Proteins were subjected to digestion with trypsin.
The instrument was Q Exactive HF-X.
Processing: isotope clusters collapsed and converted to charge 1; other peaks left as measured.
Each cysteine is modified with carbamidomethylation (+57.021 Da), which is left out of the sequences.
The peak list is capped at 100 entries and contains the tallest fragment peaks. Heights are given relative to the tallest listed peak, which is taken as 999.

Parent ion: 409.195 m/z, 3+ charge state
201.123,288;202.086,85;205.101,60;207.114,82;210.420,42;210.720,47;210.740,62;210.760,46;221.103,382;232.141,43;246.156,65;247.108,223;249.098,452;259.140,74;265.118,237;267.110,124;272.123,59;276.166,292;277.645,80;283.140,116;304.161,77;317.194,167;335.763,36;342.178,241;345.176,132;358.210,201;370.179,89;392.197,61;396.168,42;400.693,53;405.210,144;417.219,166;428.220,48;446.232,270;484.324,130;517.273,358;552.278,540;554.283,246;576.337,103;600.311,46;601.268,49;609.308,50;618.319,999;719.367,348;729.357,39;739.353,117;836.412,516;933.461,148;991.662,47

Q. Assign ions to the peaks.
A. 232.141 y2, 265.118 a2, 277.645 y5 2+, 370.179 y7 2+, 417.219 y4, 554.283 y5, 739.353 y7, 836.412 y8, 933.461 y9

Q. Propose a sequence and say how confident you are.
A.
1) EYPPGQHGQGR (prob. 99%)

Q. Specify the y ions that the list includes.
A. y2, y4, y5, y7, y8 and y9.